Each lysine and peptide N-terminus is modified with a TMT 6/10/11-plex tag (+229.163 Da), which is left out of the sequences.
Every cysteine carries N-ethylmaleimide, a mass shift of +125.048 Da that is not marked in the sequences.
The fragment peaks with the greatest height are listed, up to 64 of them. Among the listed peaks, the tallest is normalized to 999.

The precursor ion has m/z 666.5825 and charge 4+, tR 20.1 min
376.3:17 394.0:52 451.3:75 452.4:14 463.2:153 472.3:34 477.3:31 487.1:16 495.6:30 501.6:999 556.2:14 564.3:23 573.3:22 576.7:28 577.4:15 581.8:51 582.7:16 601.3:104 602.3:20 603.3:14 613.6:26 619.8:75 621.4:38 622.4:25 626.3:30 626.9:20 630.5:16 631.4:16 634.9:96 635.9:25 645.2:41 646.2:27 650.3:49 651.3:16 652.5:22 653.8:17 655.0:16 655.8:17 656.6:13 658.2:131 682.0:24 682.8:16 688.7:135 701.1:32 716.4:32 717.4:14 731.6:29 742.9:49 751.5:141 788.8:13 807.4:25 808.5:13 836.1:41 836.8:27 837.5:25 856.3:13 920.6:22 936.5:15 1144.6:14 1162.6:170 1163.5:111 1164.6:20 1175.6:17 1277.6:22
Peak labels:
ion	m/z
y3	564.3
y4	621.4
y5	807.4
y8	1162.6
y8++	581.8
y9	1277.6
y15+++	688.7
b2	472.3
b3	601.3
b4	716.4
b10++	751.5
a3	573.3
y2 or b9+++	463.2
b10+++ or b6++	501.6
b3 isotope	602.3
b4 isotope	717.4
y5 isotope	808.5
y8 isotope	1163.5
Top candidate: LEEDRENRDDPEEWGTSK, high
Mods: only the fixed ones; Precursor error: +5.0 ppm; Explained intensity: 61%; Bond coverage: 8 of 17; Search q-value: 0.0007; Protein's organism: Mus musculus

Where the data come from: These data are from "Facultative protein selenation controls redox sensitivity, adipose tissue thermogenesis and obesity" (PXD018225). Taxonomy: Mus musculus. The peptides come from proteins digested with trypsin. The fragmentation method was CID, and the measurements were made on LTQ Orbitrap Velos. Fragments were measured at unit resolution, so match them within 0.5 m/z.